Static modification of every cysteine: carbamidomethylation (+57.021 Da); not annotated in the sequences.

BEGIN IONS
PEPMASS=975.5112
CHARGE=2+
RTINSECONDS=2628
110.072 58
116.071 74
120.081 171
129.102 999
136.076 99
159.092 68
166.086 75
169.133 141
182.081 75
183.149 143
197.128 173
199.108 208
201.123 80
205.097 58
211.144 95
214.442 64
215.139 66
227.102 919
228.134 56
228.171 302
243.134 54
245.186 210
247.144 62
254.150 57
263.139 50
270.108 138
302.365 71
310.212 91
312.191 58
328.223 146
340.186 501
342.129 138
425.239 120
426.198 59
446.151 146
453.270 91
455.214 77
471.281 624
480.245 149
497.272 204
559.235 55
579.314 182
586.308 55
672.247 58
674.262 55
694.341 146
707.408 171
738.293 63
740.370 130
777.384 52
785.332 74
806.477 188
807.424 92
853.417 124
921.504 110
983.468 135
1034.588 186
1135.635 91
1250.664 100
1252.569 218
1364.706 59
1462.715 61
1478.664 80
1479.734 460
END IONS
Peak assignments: 471.281 (y4), 340.186 (int. PEL), 1479.734 (b14), 228.171 (b2), 245.186 (y2), 497.272 (b5), 806.477 (b8), 1034.588 (b10), 579.314 (int. PGDPIV), 707.408 (b7), 480.245 (b5-NH3), 446.151 (int. TDND), 270.108 (int. PGD), 342.129 (int. DPE), 740.370 (b14++), 853.417 (b16++), 425.239 (int. DPIV), 921.504 (b9), 1250.664 (b12), 211.144 (b2-NH3), 453.270 (y4-H2O), 310.212 (int. PIV), 1135.635 (b11), 455.214 (int. DPEL), 1462.715 (b14-NH3), 1364.706 (b13), 586.308 (y5)
Possible identities:
- VKPGDPIVDITDNDPELL | 98%
Mods: none
Chemical formula: C86H140N20O31
Precursor mass error: +4.4 ppm
Share of listed intensity explained: 48%

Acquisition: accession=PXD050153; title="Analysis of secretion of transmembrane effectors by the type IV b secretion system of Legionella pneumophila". Sample: Legionella pneumophila. Digest: trypsin. Mass spectrometer: Q Exactive. Fragmentation method: HCD.